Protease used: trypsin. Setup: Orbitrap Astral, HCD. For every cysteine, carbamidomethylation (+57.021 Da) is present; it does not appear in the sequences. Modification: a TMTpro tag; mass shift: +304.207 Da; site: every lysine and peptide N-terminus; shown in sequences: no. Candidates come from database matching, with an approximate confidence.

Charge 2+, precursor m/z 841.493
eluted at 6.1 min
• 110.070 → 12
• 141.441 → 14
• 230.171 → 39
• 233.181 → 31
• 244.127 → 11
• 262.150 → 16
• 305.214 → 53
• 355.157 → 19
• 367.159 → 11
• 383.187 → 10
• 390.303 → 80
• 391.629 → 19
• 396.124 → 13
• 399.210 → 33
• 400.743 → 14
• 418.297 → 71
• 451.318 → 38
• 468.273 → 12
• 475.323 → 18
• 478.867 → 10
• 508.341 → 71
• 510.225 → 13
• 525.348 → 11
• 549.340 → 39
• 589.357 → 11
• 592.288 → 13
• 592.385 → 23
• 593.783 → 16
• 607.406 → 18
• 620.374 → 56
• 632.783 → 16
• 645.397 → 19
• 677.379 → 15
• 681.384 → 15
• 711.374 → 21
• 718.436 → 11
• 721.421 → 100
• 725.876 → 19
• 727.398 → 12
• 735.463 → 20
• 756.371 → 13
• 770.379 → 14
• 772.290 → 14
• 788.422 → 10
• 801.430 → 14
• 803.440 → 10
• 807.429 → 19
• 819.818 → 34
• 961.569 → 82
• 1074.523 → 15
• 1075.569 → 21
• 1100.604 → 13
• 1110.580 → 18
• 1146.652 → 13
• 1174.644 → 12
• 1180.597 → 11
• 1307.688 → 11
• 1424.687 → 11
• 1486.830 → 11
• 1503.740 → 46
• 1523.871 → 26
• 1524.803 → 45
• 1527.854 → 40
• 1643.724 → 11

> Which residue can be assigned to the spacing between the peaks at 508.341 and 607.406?
Between the peaks lies a gap of 99.065, matching valine (V), for which the residue mass is 99.068.

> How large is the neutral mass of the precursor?
The m/z less the proton mass (1.00728), all multiplied by 2, is 1680.971 Da.

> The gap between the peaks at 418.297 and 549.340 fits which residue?
The match is methionine (M): gap 131.043, residue mass 131.040.

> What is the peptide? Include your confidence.
IMATPEQVGK (prob. 99%)

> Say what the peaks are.
721.421 b(4)
961.569 y(6)
390.303 a(1)
418.297 b(1)
508.341 y(2)
620.374 b(3)
305.214 tag ion
549.340 b(2)
451.318 y(1)
592.385 a(3)
1075.569 b(7)
735.463 y(4)
355.157 internal PEQ
607.406 y(3)
1146.652 a(8)
1174.644 b(8)
718.436 y(4)-NH3

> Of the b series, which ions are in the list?
b1, b2, b3, b4, b7 and b8.

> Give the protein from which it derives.
X-ray repair cross-complementing protein 6 (XRCC6, P12956), residues 452 to 461.

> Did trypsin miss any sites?
It has none.